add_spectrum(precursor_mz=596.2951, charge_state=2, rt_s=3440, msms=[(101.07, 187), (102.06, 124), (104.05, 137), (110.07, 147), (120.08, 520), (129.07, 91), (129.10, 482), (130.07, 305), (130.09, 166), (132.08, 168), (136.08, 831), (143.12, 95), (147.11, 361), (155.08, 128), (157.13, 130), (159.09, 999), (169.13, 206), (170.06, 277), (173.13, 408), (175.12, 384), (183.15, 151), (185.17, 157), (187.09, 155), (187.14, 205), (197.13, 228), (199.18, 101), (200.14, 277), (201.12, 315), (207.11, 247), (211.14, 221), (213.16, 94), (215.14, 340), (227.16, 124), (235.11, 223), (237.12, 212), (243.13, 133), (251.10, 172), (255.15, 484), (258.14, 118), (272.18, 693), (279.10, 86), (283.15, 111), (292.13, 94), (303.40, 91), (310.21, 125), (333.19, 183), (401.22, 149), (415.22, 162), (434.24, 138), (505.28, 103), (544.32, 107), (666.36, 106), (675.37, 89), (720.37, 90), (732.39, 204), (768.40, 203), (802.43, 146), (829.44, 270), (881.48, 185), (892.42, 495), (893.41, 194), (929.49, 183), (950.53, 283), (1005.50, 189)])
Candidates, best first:
* WLGDNTATWK (98%)
Modifications: none | Backbone bonds with an ion: 7 of 9 | Source protein: Sucrase-isomaltase, intestinal (Mgam, A0A571BF69) | Protein positions: 599-608 | Taxon: Mus musculus | Specificity: one end was not made by the enzyme
Peak annotations: y1 (147.11) | y2 (333.19) | y3 (434.24) | y4 (505.28) | y6 (720.37) | y8 (892.42) | y9 (1005.50) | y1-H2O (129.10) | y1-NH3 (130.09) | a2 (272.18) | immonium W (159.09)

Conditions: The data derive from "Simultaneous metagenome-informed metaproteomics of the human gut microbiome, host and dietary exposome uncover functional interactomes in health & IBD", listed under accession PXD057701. Species in the dataset: Homo sapiens and Mus musculus. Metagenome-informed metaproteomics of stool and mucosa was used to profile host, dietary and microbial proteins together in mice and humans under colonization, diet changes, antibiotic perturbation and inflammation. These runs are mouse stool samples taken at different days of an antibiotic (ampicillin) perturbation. The peptides come from proteins digested with trypsin. Ion dissociation was performed by HCD.